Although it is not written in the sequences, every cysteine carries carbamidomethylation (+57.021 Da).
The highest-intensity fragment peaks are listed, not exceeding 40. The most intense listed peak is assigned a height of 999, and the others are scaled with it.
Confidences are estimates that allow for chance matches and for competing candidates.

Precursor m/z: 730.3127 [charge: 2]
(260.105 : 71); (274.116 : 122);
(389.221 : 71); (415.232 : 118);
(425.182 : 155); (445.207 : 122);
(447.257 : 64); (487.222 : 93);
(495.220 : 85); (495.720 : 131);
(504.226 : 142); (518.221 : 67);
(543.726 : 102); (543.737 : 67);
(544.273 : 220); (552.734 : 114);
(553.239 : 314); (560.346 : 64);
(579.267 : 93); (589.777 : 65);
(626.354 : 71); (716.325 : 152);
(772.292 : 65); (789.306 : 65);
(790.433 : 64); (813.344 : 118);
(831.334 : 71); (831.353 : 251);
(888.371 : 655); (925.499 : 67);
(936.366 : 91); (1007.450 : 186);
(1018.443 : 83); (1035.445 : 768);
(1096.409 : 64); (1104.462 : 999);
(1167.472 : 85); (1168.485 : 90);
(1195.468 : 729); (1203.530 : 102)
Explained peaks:
int. CV 260.11
b4 415.23
y3 425.18
int. PAFE 445.21
b5 544.27
b7 716.33
b8-H2O 813.34
b8 831.35
b9 888.37
a10 1007.45
b10 1035.45
a11 1167.47
a11 13C 1168.49
b11 1195.47
Sequence: VPAFEGDDGFCVF
Probability: 98%
Theoretical neutral mass: 1458.6126 Da
Intensity explained: 53%
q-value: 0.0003
Neutral mass: 1458.611 Da
Specificity: one end was not made by the enzyme

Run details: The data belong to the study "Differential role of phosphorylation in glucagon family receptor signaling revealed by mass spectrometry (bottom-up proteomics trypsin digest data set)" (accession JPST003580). Source species: Homo sapiens. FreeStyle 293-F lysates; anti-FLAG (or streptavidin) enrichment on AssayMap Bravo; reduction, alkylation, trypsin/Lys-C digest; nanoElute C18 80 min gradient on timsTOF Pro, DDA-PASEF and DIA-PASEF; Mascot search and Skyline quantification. Recorded for this sample: strain: FreeStyle 293-F; material: cells; treatment: vehicle (DMSO); time: 10 min. The proteins had been digested by trypsin.